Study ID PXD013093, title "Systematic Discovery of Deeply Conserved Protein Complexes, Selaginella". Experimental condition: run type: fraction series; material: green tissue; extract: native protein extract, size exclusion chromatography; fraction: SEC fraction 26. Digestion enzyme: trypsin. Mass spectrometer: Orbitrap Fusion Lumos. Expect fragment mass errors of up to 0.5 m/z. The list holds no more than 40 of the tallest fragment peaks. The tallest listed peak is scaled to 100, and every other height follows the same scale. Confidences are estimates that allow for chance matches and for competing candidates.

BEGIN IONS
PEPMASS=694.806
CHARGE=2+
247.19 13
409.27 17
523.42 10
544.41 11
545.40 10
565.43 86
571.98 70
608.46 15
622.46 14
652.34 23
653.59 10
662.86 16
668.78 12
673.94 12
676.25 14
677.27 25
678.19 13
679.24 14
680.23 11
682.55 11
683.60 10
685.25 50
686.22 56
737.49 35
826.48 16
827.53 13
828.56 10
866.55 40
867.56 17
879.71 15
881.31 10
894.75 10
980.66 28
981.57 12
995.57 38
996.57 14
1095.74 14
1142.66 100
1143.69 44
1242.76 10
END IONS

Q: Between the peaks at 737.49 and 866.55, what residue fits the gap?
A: The gap equals 129.06 and corresponds to glutamate (E), which has a residue mass of 129.04.

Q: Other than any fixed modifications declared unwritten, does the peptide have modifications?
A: Yes, this peptide carries oxidation on M10.

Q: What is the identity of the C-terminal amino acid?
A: Lysine, symbol K.

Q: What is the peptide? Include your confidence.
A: FVFEEDNVDM(ox)K
Confidence: confident

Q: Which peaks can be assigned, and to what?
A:
y3 409.27
y5 622.46
y6 737.49
y7 866.55
y8 995.57
y9 1142.66
y9++ 571.98
b2 247.19
b4 523.42
b5 652.34
b8 980.66
b9 1095.74
b10 1242.76
parent-H2O++ 686.22
y7 isotope 867.56
b8 isotope 981.57
y8 isotope 996.57
y9 isotope 1143.69

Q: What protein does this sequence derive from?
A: Pesticidal crystal protein domain-containing protein (SELMODRAFT_442231, D8RRW2), residues 299 to 309; the same sequence is also encoded elsewhere (other genes: 2).

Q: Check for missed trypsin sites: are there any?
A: It has none.